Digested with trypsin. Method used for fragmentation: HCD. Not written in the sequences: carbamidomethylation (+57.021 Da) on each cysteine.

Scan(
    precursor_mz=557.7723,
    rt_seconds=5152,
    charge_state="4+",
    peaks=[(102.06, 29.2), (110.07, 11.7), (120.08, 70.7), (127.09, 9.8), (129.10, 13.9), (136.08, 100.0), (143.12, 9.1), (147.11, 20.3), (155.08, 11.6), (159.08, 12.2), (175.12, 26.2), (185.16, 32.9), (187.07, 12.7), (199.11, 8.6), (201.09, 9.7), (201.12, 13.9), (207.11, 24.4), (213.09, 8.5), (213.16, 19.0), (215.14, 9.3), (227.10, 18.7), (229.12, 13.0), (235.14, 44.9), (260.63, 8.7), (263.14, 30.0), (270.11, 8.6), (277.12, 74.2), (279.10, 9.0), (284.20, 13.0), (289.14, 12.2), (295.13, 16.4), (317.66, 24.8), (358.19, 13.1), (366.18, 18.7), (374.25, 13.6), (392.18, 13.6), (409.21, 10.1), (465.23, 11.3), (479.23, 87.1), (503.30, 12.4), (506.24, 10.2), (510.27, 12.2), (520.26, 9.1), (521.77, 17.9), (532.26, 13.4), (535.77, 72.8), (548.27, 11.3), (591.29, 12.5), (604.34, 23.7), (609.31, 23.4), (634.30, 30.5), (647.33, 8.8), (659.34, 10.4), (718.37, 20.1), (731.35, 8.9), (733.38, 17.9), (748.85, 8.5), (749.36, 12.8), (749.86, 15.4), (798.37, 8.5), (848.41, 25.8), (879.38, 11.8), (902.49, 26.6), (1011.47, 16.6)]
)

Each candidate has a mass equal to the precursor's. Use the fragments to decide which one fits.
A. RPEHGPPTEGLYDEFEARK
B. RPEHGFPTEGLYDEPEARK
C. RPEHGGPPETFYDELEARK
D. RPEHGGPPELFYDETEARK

Answer: D
Matched b and y fragment ions: 6 for A, 6 for B, 13 for C and 20 for D.

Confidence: very strong
Explained peaks:
- 102.06: immonium E
- 110.07: immonium H
- 120.08: immonium F
- 127.09: GP-CO internal
- 129.10: y1-H2O
- 136.08: immonium Y
- 147.11: y1
- 155.08: GP internal
- 199.11: PE-CO internal
- 201.09: EA internal
- 227.10: PE internal
- 260.63: b4(2+)
- 279.10: YD internal
- 289.14: b5(2+)
- 317.66: b6(2+)
- 358.19: y6-H2O(2+)
- 366.18: b7(2+)
- 374.25: y3
- 479.23: b9(2+)
- 503.30: y4
- 506.24: y8(2+)
- 520.26: b4
- 532.26: y13(3+)
- 535.77: b10(2+)
- 604.34: y5
- 609.31: b11(2+)
- 634.30: b6
- 731.35: b7
- 733.38: y6
- 749.36: y12(2+)
- 749.86: y12(2+) 13C
- 848.41: y7
- 1011.47: y8